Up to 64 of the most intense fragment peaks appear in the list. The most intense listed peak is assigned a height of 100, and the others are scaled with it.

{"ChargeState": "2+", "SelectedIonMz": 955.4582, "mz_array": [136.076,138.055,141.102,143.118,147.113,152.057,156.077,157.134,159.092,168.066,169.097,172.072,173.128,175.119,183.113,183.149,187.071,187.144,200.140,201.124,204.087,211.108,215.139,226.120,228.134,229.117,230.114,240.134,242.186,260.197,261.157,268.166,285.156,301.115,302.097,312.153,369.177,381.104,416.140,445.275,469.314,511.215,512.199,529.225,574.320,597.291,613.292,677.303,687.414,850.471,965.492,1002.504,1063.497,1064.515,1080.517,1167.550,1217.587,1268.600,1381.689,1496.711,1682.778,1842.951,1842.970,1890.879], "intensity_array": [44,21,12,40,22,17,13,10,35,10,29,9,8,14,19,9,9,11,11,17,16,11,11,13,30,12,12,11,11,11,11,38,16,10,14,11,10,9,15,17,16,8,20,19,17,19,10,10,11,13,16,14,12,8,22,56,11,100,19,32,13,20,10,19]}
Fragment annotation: 147.113 y1 +K, 260.197 y2 +L, 445.275 y4 +NA, 574.320 y5 +E, 850.471 y7 +YL, 965.492 y8 +D, 1080.517 y9 +D, 1167.550 y10 +S, 1268.600 y11 +T, 1381.689 y12 +I, 1496.711 y13 +D, 1682.778 y15 +GE, 228.134 b2 +LN, 285.156 b3 +G, 529.225 b5 +ED, 242.186 y2-H2O, 1063.497 y9-NH3, 211.108 b2-NH3, 511.215 b5-H2O, 512.199 b5-NH3, 200.140 a2, 172.072 internal NG, 187.071 internal GE, 187.144 internal IT-CO, 201.124 internal DI-CO, 215.139 internal IT, 229.117 internal DI, 301.115 internal NGE, 302.097 internal GED, 416.140 internal NGED, 136.076 Imm-Y
Candidate peptides: {"LNGEDITSDDYLENALK": "secure, 99%"}
Calculated mass: 1908.8953 Da | Precursor error: +3.4 ppm | Backbone bonds with an ion: 13 of 16 | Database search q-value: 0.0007 | Neutral mass: 1908.902 Da

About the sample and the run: The sample under study is from Mus musculus. Experimental condition: strain: NOD; material: pancreatic islets. The protease used was trypsin. The data come from timsTOF. Fragment m/z values are singly charged equivalents where a charge could be assigned, and as recorded otherwise.